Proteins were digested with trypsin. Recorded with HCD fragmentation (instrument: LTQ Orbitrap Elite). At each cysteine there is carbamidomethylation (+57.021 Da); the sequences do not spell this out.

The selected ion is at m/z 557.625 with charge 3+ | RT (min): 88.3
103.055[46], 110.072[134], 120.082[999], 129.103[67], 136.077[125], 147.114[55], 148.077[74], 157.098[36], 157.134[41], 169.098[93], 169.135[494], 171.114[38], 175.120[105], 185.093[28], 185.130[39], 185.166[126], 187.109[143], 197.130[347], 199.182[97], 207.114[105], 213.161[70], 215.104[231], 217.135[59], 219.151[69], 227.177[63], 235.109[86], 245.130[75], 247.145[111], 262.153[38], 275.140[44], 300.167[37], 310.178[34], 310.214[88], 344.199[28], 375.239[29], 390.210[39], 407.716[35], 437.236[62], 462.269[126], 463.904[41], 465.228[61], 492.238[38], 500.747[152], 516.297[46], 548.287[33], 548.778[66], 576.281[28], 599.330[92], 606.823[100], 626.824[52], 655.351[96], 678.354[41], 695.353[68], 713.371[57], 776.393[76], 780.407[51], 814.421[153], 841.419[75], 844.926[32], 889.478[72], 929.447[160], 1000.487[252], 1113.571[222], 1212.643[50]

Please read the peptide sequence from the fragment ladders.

The neutral mass of the precursor (m/z 557.625, 3+) is 1669.853 Da.

y ions, from the C-terminus, starting at water plus a proton (19.018):
y1 175.120: +156.102 = R
y2 262.153: +87.033 = S
y3 375.239: +113.086 = L/I
y4 462.269: +87.030 = S
y5 599.330: +137.061 = H
y6 713.371: +114.041 = N
y7 814.421: +101.050 = T
y8 929.447: +115.026 = D
y9 1000.487: +71.040 = A
y10 1113.571: +113.084 = L/I
y11 1212.643: +99.072 = V
Final y -> MH+: 458.22 = a gap (residues unknown)

That gives <gap 458.22>VLADTNHSLSR; these steps do not settle the rest. Any L could be I.

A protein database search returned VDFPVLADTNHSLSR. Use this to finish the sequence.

458.22: VDFP, 458.217 by calculation
Peptide mass: 1669.842 Da (calculated).

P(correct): 99%
Peak assignments:
175.120 y1+
262.153 y2+
375.239 y3+
462.269 y4+
599.330 y5+
300.167 y5++
713.371 y6+
814.421 y7+
407.716 y7++
929.447 y8+
465.228 y8++
1000.487 y9+
500.747 y9++
1113.571 y10+
1212.643 y11+
606.823 y11++
655.351 y12++
437.236 y12+++
215.104 b2+
492.238 y9-NH3++
548.287 y10-H2O++
548.778 y10-NH3++
187.109 a2+
157.134 LA-CO internal
169.135 PV-CO internal
185.130 LA internal
185.166 VL-CO internal
197.130 PV internal
213.161 VL internal
217.135 FP-CO internal
245.130 FP internal
310.214 PVL internal
344.199 FPV internal
110.072 imm(H)
120.082 imm(F)